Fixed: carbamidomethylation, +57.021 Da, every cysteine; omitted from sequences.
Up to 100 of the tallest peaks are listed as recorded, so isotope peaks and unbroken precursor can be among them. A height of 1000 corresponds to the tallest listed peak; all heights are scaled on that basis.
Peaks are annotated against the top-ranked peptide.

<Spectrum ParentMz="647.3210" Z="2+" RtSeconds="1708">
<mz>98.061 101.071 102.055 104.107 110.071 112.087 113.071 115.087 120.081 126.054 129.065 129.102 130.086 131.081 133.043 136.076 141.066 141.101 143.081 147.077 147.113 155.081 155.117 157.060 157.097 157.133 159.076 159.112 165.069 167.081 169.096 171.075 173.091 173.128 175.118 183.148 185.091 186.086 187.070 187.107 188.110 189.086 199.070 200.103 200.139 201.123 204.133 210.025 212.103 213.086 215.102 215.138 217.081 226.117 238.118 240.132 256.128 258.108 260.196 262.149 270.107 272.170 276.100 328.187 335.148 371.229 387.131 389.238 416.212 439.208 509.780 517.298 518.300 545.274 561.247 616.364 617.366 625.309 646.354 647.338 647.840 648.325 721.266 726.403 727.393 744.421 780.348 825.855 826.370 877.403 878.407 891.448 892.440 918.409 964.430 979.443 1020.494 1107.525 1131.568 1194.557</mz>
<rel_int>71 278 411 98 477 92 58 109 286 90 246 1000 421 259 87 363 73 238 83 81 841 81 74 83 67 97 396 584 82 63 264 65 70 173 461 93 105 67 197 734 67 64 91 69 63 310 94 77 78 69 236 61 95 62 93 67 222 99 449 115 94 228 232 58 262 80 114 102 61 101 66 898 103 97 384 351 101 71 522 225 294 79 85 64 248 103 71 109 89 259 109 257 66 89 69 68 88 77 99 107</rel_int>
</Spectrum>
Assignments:
147.113 y1
260.196 y2
389.238 y3
517.298 y5
616.364 y6
744.421 y7
891.448 y8
1020.494 y9
1107.525 y10
1194.557 y11
187.107 b2
129.102 y1-H2O
130.086 y1-NH3
371.229 y3-H2O
726.403 y7-H2O
727.393 y7-NH3
169.096 b2-H2O
256.128 b3-H2O
159.112 a2
258.108 int(GAE)
101.071 immonium Q
102.055 immonium E
188.110 b2 M+1
518.300 y5 M+1
617.366 y6 M+1
Top candidate: VSSEM[Oxidation]QVGAEIK - very strong
Modified residues: oxidation on M5; Molecular formula: C53H92N14O21S; Explained intensity: 43%; Cleavages seen: 10 of 11; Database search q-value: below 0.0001; Residues the ladder does not order: G8-A9

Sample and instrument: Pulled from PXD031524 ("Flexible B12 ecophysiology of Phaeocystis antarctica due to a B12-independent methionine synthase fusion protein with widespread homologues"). The biological source of the sample is Phaeocystis antarctica. Digestion: trypsin. Mass spectrometer used: Q Exactive.